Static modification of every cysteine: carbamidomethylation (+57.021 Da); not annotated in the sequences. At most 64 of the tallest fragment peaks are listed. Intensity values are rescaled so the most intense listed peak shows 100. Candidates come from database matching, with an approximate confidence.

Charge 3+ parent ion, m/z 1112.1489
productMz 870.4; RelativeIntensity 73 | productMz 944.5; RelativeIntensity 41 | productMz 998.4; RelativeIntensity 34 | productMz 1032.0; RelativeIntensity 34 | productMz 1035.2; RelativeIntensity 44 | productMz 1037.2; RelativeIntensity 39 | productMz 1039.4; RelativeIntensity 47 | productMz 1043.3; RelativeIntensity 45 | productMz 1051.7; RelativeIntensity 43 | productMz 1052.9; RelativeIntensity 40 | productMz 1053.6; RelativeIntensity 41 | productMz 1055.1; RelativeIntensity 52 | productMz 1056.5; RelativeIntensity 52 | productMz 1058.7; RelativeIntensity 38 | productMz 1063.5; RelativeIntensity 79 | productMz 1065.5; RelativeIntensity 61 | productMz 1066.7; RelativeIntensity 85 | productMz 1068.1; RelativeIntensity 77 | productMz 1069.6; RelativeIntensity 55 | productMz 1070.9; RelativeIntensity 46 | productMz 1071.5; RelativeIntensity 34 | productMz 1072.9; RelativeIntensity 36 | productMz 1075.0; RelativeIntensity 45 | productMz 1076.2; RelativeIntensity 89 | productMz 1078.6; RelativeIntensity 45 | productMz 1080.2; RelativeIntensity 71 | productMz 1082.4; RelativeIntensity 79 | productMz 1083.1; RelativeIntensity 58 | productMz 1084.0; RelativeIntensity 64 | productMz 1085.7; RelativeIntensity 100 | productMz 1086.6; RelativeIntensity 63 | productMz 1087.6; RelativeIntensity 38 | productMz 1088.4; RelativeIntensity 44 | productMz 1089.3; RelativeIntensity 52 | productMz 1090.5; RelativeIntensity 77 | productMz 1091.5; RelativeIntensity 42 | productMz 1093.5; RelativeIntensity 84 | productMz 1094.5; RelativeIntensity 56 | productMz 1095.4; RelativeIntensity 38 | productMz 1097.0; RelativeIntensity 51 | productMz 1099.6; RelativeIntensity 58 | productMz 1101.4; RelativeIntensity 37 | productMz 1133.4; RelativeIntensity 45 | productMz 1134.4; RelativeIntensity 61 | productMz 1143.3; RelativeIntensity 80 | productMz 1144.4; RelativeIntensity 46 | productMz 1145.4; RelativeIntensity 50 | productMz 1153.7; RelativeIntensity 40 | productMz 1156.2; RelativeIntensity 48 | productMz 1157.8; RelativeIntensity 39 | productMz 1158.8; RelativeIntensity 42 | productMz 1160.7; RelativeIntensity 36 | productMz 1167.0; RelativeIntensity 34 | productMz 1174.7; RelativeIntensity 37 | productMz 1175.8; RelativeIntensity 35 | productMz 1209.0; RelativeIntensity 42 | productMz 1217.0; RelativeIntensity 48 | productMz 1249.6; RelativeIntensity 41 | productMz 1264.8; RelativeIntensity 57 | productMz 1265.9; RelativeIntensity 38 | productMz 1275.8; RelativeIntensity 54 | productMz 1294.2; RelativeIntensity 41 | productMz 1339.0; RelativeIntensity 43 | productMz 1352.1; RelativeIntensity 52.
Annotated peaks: 870.4 (y(8)+), 998.4 (y(9)+), 1145.4 (y(20)++), 1294.2 (y(23)++), 944.5 (b(9)+), 1069.6 (y(10)+ or b(19)++)
Leading candidate: SGDLIFDPVTAFDSGEYYCQAQN[Deamidated]GYGTAMR
Reliability: tentative, 55%
Other contenders: other [tentative, 45%]
Measured neutral mass: 3333.425 Da

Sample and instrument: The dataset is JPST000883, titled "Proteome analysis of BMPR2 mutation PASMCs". The sample originates from Mus musculus. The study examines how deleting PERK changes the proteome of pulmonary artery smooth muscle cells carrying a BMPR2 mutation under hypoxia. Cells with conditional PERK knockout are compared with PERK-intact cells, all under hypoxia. The sample: material: pulmonary artery smooth muscle cells; treatment: hypoxia. Proteolytic enzyme: trypsin. Instrument: Orbitrap Fusion ETD. MS2 resolution: low (0.5 m/z tolerance).